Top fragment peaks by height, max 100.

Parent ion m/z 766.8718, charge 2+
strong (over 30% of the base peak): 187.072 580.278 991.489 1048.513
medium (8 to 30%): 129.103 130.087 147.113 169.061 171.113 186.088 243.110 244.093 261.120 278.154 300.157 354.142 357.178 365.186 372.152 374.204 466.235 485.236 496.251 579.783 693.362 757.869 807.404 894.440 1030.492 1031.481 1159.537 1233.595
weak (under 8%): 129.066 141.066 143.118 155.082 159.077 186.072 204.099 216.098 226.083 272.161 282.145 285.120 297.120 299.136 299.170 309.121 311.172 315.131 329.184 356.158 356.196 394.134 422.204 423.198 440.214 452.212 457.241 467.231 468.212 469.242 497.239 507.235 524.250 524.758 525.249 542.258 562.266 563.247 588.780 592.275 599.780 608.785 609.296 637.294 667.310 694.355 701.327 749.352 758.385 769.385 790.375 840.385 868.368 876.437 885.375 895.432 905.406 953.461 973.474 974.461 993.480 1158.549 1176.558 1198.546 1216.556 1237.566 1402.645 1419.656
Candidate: LGEGQGPSNINTSMK
Assignment confidence: 99%
Mods: none; Matched intensity: 80%; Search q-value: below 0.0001; Protein's organism: Gibberella zeae; Neutral mass: 1531.729 Da; Residues whose order the peaks leave open: none
Ion assignments: 129.103 y1-H2O | 130.087 y1-NH3 | 143.118 a2 | 147.113 y1 | 155.082 internal GP | 159.077 internal GE-CO | 169.061 internal GE-H2O | 171.113 b2 | 186.088 internal GQ | 187.072 internal GE | 216.098 internal NT | 226.083 internal GEG-H2O | 243.110 internal GQG | 244.093 internal GEG | 272.161 a3 | 278.154 y2 | 282.145 b3-H2O | 297.120 internal EGQ-H2O | 299.136 internal PSN | 300.157 b3 | 315.131 internal EGQ | 329.184 a4 | 356.158 internal GPSN | 357.178 b4 | 365.186 y3 | 372.152 internal GEGQ | 457.241 a5 | 466.235 y4 | 467.231 b5-H2O | 468.212 b5-NH3 | 485.236 b5 | 496.251 y9++ | 524.250 b6-H2O | 524.758 y10++ | 542.258 b6 | 562.266 y5-H2O | 563.247 y5-NH3 | 579.783 y11-H2O++ | 580.278 y5 | 608.785 y12-NH3++ | 693.362 y6 | 701.327 y14-H2O++ | 757.869 parent-H2O++ | 790.375 y7-NH3 | 807.404 y7 | 840.385 b9 | 894.440 y8 | 973.474 y9-H2O | 974.461 y9-NH3 | 991.489 y9 | 1030.492 y10-H2O | 1031.481 y10-NH3 | 1048.513 y10 | 1159.537 y11-NH3 | 1216.556 y12-NH3 | 1233.595 y12 | 1419.656 y14

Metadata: The sample is from Fusarium graminearum. Sample conditions: extract: stress granule-enriched fraction. Protease for the digest: trypsin. The instrument used was Q Exactive.